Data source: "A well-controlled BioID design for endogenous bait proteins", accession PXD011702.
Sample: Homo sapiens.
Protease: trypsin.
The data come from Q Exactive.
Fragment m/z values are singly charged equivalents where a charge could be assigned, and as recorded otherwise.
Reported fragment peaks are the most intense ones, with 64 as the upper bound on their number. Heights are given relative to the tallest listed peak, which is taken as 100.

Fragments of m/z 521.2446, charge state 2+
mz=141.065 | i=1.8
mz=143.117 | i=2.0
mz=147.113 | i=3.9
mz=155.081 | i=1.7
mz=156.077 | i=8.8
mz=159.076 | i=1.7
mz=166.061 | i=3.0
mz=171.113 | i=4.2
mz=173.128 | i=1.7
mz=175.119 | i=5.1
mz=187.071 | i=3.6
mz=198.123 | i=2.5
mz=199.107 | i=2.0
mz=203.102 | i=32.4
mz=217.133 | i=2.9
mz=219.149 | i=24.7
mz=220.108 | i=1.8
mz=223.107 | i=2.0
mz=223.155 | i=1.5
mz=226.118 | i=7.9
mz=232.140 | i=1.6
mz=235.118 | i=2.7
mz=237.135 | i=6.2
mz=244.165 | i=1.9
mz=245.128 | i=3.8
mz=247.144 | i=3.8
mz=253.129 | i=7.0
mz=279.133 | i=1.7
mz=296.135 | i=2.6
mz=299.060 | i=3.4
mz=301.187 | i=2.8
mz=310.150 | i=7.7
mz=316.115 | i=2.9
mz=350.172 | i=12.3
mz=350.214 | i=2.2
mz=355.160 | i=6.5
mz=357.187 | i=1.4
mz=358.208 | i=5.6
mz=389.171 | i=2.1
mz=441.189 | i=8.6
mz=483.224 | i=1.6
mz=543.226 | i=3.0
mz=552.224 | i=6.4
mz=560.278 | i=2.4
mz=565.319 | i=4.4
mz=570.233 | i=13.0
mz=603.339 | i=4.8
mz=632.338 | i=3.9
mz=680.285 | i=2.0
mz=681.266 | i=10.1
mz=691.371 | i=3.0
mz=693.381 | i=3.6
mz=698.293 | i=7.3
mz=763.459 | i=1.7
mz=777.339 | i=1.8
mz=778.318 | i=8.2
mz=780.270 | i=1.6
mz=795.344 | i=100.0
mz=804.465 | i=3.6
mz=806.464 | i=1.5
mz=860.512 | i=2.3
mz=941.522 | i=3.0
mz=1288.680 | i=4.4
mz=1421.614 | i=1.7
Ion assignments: {"y1": 156.077, "y2": 253.129, "y3": 310.150, "y4": 441.189, "y5": 570.233, "y6": 698.293, "y7": 795.344, "b2": 247.144, "y2-H2O": 235.118, "y5-H2O": 552.224, "y6-H2O": 680.285, "y6-NH3": 681.266, "y7-H2O": 777.339, "y7-NH3": 778.318, "y7-H2O 2+": 389.171, "a2": 219.149, "internal-GP": 155.081, "internal-PQ-CO": 198.123, "internal-PQ": 226.118, "internal-PQE": 355.160, "internal-PQEMG": 543.226}
Proposed peptide: FVPQEMGPH 99%
Chemical formula: C47H68N12O13S | Calculated mass: 1040.4750 Da | Error: -0.3 ppm | Share of listed intensity explained: 59%